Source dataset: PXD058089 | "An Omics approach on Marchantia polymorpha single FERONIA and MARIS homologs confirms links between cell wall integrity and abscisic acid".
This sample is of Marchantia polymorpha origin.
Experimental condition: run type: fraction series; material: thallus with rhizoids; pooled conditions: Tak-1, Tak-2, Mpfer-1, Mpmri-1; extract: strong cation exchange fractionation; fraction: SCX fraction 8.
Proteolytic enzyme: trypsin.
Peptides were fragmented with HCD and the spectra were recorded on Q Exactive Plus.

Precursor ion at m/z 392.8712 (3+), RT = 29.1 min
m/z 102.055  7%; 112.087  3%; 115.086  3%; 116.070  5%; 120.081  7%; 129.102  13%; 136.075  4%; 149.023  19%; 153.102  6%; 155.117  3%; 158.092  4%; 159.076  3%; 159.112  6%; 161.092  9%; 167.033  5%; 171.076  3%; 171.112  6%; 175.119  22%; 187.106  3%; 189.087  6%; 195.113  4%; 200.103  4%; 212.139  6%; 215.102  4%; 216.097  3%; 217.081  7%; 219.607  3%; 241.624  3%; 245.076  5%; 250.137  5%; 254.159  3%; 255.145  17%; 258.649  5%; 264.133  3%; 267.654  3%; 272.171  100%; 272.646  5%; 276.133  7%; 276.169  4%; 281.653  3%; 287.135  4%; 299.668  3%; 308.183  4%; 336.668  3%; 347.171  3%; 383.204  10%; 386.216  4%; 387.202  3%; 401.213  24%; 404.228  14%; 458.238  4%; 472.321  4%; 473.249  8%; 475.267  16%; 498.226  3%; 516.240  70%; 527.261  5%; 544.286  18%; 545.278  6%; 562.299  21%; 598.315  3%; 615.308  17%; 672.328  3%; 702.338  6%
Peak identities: 175.12 y1, 272.17 y2, 401.21 y3, 516.24 y4, 615.31 y5, 702.34 y6, 276.17 b2, 404.23 b3, 475.27 b4, 562.30 b5, 281.65 b5^2, 158.09 y1-17, 254.16 y2-18, 255.15 y2-17, 383.20 y3-18, 498.23 y4-18, 386.22 b3-18, 458.24 b4-17, 544.29 b5-18, 272.65 b5-18^2, 159.08 internal AS, 159.11 internal SV-28, 187.11 internal SV, 200.10 internal QA, 215.10 internal VD, 217.08 internal DE-28, 245.08 internal DE, 276.13 internal FQ, 287.14 internal QAS, 347.17 internal FQA, 102.06 immonium E, 112.09 immonium R-17, 120.08 immonium F
Best match: KFQASVDEPR [almost certain]
Modifications: none
Formula: C51H81N15O17
Matched intensity: 73%
Cleavages seen: 8 of 9
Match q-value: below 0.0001
Neutral mass: 1175.592 Da
Stretches of unproven order: K1-F2